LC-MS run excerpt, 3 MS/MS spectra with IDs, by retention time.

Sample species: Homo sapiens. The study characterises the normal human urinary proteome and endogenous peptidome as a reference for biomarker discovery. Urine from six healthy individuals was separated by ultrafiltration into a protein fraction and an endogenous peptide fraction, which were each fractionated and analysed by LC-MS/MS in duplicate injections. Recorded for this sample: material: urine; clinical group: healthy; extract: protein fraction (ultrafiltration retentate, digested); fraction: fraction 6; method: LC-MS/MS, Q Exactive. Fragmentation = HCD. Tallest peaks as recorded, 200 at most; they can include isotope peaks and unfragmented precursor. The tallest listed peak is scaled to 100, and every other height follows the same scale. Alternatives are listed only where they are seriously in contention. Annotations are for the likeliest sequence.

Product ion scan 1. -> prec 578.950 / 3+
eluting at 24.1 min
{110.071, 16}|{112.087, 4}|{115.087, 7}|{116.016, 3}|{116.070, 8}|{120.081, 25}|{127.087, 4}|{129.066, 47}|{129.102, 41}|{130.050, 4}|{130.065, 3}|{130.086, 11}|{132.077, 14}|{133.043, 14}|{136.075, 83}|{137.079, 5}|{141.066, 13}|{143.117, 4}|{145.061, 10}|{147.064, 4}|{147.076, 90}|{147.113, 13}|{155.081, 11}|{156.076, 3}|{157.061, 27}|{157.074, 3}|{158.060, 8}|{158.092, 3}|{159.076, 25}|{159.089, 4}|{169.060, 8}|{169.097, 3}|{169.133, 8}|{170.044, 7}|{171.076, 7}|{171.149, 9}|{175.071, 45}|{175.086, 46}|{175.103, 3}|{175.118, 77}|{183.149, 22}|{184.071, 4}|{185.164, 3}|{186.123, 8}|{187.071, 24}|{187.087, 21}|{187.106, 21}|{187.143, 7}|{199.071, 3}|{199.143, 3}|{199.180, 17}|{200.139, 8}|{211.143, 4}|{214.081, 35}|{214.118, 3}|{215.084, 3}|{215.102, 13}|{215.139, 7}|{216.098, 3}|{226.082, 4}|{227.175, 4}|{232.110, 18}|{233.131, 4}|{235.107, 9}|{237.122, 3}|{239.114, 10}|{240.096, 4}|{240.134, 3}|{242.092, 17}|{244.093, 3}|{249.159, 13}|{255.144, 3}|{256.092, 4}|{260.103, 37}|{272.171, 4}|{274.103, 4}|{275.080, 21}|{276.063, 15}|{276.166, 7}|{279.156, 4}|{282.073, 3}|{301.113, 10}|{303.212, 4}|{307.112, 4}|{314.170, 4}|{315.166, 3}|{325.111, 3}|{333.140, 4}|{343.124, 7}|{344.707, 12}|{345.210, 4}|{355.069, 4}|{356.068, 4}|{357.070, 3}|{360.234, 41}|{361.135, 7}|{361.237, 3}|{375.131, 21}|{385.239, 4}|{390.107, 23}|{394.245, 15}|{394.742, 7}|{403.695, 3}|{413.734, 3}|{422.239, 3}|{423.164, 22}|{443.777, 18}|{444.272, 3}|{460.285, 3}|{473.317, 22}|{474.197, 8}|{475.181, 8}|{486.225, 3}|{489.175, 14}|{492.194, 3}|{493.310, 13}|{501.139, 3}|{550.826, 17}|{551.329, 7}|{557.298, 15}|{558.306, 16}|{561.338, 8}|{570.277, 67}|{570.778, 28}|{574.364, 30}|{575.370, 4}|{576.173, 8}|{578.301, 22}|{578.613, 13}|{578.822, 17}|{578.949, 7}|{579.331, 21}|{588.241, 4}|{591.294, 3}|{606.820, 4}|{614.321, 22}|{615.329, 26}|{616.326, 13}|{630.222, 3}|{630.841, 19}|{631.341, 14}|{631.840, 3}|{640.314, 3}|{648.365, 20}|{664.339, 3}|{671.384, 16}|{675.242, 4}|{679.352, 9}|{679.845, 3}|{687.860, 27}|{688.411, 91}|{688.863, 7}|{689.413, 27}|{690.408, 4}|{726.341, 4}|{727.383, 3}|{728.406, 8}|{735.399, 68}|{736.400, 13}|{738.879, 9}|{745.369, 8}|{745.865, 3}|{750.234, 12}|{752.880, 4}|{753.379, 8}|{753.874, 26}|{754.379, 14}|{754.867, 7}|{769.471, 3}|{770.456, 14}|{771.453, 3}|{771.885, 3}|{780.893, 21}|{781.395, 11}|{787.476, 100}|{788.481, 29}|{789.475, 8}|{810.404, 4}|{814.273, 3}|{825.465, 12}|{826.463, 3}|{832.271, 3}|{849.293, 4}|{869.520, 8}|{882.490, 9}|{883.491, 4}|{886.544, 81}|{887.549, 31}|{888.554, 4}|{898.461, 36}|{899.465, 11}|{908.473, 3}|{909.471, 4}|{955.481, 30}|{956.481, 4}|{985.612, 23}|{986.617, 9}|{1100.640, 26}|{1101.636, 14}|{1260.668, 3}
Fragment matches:
y7 787.476
y6 688.411
a2 147.076
y8 886.544
y1 175.118
b2 175.071
y3 360.234
b3-H2O 214.081
y8 M+1 887.549
y5 574.364
y7 M+1 788.481
b2-H2O 157.061
y6 M+1 689.413
y12 2+ 687.860
y10 1100.640
internal GE-CO 159.076
internal GE 187.071
y9 985.612
internal NC(cam)D 390.107
y4 473.317
y14 2+ 780.893
internal C(cam)DV 375.131
internal DV-CO 187.106
internal NC(cam) 275.080
y11 2+ 630.841
y8 2+ 443.777
y10 2+ 550.826
y6-NH3 671.384
y7 2+ 394.245
internal C(cam)D 276.063
y11 2+ M+1 631.341
Imm-C(cam) 133.043
internal NC(cam)DV 489.175
y10 M+1 1101.636
y7-NH3 770.456
internal DV 215.102
y9 2+ 493.310
b7 750.234
y6 2+ 344.707
y14 2+ M+1 781.395
internal SG 145.061
internal GEN 301.113
y9 M+1 986.617
y12-NH3 2+ 679.352
internal VV-CO 171.149
internal GK 186.123
b5 475.181
y8-NH3 869.520
internal GE-H2O 169.060
internal C(cam)DVV 474.197
internal TL-CO 187.143
y10 2+ M+1 551.329
b4 361.135
b4-H2O 343.124
internal TL 215.139
p 3+ 578.949
a4 333.140
internal DVV 314.170
internal SGE 274.103
y8 M+2 888.554
y2 303.212
y7-H2O 2+ 385.239
y5 M+1 575.370
internal SGE-H2O 256.092
internal EN-H2O 226.082
Imm-R-NH3 112.087
y6 2+ M+1 345.210
internal NT 216.098
internal VNT 315.166
y11 1260.668
y7-H2O 769.471
y1-NH3 158.092
y7-NH3 M+1 771.453
y3 M+1 361.237
internal VV 199.143
b8-NH3 832.271
internal EN 244.093
y11 2+ M+2 631.840
y14-H2O 2+ 771.885
b3-H2O M+1 215.084
internal VN 214.118
Top hit: SSGENC(cam)DVVVNTLGKR 0.90
Calculated monoisotopic mass: 1733.8366 Da

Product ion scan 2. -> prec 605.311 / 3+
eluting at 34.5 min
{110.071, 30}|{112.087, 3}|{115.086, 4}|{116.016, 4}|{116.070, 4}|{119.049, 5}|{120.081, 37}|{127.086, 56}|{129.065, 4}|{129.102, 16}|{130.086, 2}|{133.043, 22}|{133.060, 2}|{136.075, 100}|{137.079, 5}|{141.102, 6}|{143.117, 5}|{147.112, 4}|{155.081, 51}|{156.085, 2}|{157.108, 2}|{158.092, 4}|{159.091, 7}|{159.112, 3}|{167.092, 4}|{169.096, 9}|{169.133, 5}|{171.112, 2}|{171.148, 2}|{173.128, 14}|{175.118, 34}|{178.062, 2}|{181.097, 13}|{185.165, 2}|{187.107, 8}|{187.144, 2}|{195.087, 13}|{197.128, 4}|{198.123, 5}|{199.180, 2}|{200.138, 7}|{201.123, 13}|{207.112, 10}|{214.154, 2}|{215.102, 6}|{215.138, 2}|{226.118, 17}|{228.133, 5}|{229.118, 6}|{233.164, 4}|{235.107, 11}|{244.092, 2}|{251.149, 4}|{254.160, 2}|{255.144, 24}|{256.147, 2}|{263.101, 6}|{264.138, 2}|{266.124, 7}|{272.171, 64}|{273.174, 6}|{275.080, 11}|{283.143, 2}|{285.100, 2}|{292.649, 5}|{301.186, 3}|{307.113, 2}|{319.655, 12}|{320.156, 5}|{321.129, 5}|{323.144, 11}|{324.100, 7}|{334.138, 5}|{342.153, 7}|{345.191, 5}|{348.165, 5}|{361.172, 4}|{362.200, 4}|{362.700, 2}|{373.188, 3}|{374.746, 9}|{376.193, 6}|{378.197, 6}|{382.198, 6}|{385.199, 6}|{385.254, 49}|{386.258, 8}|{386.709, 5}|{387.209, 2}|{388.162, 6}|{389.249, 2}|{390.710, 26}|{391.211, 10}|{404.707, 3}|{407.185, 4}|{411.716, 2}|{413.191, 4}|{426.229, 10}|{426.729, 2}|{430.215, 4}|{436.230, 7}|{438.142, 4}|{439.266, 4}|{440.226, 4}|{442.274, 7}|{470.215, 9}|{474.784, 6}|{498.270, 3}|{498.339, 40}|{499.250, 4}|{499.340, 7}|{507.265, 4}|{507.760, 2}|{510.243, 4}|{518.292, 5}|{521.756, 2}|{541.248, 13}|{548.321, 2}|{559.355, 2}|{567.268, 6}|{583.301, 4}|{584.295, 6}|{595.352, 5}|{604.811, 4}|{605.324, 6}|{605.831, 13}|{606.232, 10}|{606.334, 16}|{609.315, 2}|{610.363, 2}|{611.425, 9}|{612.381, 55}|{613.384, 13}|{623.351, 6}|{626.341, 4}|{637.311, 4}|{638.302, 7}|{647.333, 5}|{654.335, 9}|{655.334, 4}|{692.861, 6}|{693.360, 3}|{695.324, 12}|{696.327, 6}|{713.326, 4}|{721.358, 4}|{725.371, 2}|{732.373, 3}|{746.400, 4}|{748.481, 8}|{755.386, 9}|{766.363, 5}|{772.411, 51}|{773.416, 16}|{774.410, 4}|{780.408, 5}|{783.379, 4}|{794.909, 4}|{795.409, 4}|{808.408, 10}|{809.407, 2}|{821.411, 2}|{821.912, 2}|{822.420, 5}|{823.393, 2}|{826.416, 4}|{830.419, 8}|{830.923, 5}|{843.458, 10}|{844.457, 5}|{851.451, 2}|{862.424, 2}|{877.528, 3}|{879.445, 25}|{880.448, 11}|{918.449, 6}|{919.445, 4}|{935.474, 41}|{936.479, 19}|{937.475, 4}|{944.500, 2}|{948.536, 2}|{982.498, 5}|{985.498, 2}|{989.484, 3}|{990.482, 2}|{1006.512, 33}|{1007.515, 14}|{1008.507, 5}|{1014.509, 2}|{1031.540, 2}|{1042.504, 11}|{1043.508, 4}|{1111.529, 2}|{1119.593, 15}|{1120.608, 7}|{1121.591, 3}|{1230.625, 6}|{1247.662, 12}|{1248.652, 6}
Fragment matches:
Imm-Y 136.075
y2 272.171
a2 127.086
y5 612.381
b2 155.081
y6 772.411
y3 385.254
y7 935.474
y4 498.339
Imm-F 120.081
y1 175.118
y8 1006.512
Imm-H 110.071
b9 879.445
y2-NH3 255.144
Imm-C(cam) 133.043
y7 M+1 936.479
b3 226.118
y6 M+1 773.416
y9 1119.593
y8 M+1 1007.515
internal GH 195.087
y5 M+1 613.384
b7 695.324
y10 1247.662
internal GHQ 323.144
internal AY 235.107
b10 1042.504
internal C(cam)N 275.080
b9 M+1 880.448
b8 808.408
internal AY-CO 207.112
y6-NH3 755.386
internal PA 169.096
internal FGHQ 470.215
y14 2+ 830.419
y3 M+1 386.258
internal FGH 342.153
internal PAFGHQ 638.302
y4 M+1 499.340
internal NL-CO 200.138
internal HQ 266.124
internal GHQI 436.230
internal YC(cam) 324.100
internal C(cam)NL 388.162
b6 567.268
y2 M+1 273.174
internal PA-CO 141.102
y7-NH3 918.449
y11 2+ 692.861
y10-NH3 1230.625
b7 M+1 696.327
y6-NH3 2+ 378.197
y5-NH3 595.352
y14 2+ M+1 830.923
Imm-Y M+1 137.079
b7 2+ 348.165
a4 345.191
internal NL 228.133
y6 2+ 386.709
a3 198.123
a8 780.408
b10 M+1 1043.508
y7 M+2 937.475
internal AFGH 413.191
internal GH-CO 167.092
internal YC(cam)N 438.142
b9 2+ 440.226
y13 2+ 794.909
y7-NH3 M+1 919.445
internal PAFGH 510.243
y13 2+ M+1 795.409
y1-NH3 158.092
Imm-R-NH3 112.087
y8-NH3 989.484
b8 2+ 404.707
y11 2+ M+1 693.360
b4 373.188
y2-NH3 M+1 256.147
b9-NH3 862.424
b8 M+1 809.407
y8-NH3 M+1 990.482
y1-H2O 157.108
y2-H2O 254.160
a9 851.451
b10 2+ 521.756
y6 2+ M+1 387.209
a10 1014.509
b2 M+1 156.085
Top hit: GPAFGHQIAYC(cam)NLLPR 0.99
Calculated monoisotopic mass: 1812.9094 Da

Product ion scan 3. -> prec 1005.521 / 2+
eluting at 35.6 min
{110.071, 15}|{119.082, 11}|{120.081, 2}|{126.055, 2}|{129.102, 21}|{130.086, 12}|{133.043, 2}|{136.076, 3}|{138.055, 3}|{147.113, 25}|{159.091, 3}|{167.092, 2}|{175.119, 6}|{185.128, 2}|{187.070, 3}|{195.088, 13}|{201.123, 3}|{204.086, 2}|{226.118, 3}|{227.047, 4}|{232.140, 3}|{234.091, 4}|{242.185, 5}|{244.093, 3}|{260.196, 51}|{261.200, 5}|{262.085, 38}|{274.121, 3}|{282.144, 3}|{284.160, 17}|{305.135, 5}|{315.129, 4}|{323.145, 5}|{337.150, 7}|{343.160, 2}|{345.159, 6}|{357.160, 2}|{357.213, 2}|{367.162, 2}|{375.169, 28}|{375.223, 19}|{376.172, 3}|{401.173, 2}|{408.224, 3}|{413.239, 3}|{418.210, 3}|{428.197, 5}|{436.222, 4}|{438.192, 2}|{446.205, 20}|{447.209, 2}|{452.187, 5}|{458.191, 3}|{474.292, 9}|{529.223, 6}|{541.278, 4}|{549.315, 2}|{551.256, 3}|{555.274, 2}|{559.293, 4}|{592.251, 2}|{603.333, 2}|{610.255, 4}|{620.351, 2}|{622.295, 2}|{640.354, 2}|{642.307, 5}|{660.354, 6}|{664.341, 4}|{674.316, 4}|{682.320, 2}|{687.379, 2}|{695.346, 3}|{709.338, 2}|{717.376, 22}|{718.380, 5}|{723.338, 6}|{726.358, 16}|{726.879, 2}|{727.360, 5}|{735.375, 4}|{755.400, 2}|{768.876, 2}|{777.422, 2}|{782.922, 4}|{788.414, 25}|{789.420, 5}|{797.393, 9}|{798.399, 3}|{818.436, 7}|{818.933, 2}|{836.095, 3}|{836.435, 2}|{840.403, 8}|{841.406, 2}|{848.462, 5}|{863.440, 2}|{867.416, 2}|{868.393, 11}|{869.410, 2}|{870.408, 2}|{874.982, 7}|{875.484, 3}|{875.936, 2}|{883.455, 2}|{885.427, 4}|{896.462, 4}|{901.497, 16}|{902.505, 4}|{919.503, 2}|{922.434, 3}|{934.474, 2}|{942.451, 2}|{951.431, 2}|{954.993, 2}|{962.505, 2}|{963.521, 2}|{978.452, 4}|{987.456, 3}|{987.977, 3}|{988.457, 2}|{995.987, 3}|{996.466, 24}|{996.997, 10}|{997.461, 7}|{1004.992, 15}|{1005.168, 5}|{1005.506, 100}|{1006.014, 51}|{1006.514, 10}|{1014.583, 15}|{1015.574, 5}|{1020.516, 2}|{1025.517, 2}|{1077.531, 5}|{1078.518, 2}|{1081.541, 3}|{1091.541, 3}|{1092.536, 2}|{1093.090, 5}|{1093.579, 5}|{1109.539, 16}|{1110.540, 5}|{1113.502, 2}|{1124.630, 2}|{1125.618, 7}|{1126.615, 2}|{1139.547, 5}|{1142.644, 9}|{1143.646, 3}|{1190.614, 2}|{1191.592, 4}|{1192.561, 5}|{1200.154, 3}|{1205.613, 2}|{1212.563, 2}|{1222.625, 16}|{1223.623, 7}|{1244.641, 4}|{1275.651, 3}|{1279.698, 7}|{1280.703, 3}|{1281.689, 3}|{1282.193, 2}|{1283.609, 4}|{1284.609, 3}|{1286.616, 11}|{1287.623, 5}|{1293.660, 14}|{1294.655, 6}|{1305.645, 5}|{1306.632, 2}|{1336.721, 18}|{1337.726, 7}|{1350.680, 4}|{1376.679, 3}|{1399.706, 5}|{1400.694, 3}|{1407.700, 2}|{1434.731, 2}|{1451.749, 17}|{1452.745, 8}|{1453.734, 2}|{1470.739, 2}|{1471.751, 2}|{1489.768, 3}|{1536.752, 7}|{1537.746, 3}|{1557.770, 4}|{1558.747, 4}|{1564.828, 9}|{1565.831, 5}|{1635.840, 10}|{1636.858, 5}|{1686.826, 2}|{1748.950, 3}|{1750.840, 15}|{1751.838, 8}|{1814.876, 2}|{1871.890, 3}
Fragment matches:
y2 260.196
b2 262.085
b3 375.169
y1 147.113
y8 788.414
y7 717.376
y1-H2O 129.102
b4 446.205
y3 375.223
y13 1336.721
y14 1451.749
b11 1222.625
b10 1109.539
y9 901.497
Imm-H 110.071
b17 1750.840
y10 1014.583
b12 1293.660
internal GH 195.088
y1-NH3 130.086
b8 868.393
p-NH3 2+ 996.997
y11 1142.644
y4 474.292
y15 1564.828
y14 M+1 1452.745
b17 M+1 1751.838
a8 840.403
y12 1279.698
b11 M+1 1223.623
y13 M+1 1337.726
y17 2+ 874.982
b15 1536.752
y11-NH3 1125.618
y16 2+ 818.436
b12 M+1 1294.655
y6 660.354
internal C(cam)LA 345.159
b10 M+1 1110.540
y7 M+1 718.380
internal GHQ 323.145
y15 M+1 1565.831
y2-H2O 242.185
b4-H2O 428.197
y2 M+1 261.200
y8 M+1 789.420
y9 M+1 902.505
y15 2+ 782.922
a2 234.091
b9-H2O 978.452
b6 674.316
b5-H2O 541.278
b5 559.293
b13 1350.680
internal AGGE 315.129
b15 M+1 1537.746
b12-H2O 1275.651
a4 418.210
internal GE 187.070
y11 M+1 1143.646
y17 1748.950
internal GGE 244.093
internal C(cam)L 274.121
y17 2+ M+1 875.484
b3 M+1 376.172
internal LALD 413.239
y12 M+1 1280.703
b14-H2O 2+ 695.346
a10 1081.541
y5 603.333
y16 2+ M+1 818.933
y18 2+ 954.993
internal LA 185.128
y3-H2O 357.213
internal GGEV 343.160
b10 2+ 555.274
b15 2+ 768.876
internal GH-CO 167.092
b17-NH3 2+ 867.416
b14 1407.700
b3-H2O 357.160
b4 M+1 447.209
y11-NH3 M+1 1126.615
a8 M+1 841.406
y12 2+ 640.354
Imm-C(cam) 133.043
y14-NH3 1434.731
y11-H2O 1124.630
Top hit: TC(cam)LALDGHQLLAGGEVDLK 0.99
Calculated monoisotopic mass: 2009.0252 Da